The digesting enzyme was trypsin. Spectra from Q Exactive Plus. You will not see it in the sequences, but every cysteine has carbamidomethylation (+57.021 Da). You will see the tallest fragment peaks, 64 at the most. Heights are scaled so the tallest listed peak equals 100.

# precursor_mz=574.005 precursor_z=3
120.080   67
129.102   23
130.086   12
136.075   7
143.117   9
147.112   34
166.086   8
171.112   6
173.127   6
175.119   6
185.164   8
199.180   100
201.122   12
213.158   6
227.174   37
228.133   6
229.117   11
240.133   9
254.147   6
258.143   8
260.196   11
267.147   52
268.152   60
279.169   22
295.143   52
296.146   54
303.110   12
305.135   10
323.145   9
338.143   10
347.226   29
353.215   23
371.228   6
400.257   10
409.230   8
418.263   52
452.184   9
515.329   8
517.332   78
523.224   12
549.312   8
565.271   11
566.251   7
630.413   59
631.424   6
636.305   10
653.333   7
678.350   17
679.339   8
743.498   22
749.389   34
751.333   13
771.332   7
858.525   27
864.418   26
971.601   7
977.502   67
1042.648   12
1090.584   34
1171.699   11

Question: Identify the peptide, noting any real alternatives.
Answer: ILNAHEALDLLVASIK
Match probability: 0.99

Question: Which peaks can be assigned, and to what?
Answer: 129.102: y1-H2O | 130.086: y1-NH3 | 143.117: int. VA-CO | 147.112: y1 | 171.112: int. VA | 185.164: int. LV-CO | 199.180: a2 | 201.122: y4-NH3++ | 213.158: int. LV | 227.174: b2 | 228.133: int. LN | 229.117: int. LD | 240.133: int. VAS-H2O | 258.143: int. VAS | 260.196: y2 | 323.145: int. NAH | 338.143: int. AHE | 347.226: y3 | 371.228: int. LVAS | 400.257: y4-H2O | 418.263: y4 | 452.184: int. NAHE | 517.332: y5 | 549.312: b5 | 630.413: y6 | 678.350: b6 | 743.498: y7 | 749.389: b7 | 858.525: y8 | 971.601: y9 | 977.502: b9 | 1042.648: y10 | 1090.584: b10

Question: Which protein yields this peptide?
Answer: Enolase (ENO, A0A509AQ68), residues 225 to 240.

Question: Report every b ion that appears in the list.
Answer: b2, b5, b6, b7, b9 and b10.

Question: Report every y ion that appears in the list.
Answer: y1, y2, y3, y4, y5, y6, y7, y8, y9 and y10.

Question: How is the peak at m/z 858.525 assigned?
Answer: m/z 858.525 is due to y8, that is, the last 8 residues (DLLVASIK), charge 1+.